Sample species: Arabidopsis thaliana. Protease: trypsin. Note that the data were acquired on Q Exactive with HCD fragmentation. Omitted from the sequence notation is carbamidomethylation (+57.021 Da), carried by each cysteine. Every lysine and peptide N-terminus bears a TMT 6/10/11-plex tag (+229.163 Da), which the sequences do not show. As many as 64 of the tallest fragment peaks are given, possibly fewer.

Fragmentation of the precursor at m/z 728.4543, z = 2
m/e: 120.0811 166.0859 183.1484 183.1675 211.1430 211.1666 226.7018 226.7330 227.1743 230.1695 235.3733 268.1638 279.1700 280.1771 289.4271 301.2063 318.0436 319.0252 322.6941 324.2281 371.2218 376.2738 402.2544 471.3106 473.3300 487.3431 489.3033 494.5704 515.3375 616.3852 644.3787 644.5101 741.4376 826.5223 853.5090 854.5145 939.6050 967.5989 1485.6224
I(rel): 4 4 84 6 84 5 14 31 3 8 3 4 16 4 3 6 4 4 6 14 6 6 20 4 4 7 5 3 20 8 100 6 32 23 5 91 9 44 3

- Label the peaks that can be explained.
  166.0859: y1 +F | 279.1700: y2 +I | 489.3033: y4 +PI | 301.2063: b1 +A | 402.2544: b2 +T | 515.3375: b3 +I | 644.3787: b4 +E | 741.4376: b5 +P | 854.5145: b6 +I | 967.5989: b7 +I | 487.3431: a3 | 616.3852: a4 | 826.5223: a6 | 939.6050: a7 | 183.1484: internal PI-CO | 211.1430: internal PI | 227.1743: internal II | 324.2281: internal PII | 120.0811: F immonium | 230.1695: whole tag | 280.1771: y2 13C

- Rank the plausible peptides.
  ATIEPIIPIIF (secure)

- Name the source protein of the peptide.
  Kinesin-like protein KIN-13A (KIN13A, Q940B8), residues 261 to 271; number of other genes with the same peptide: 1.

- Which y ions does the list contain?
  y1, y2 and y4.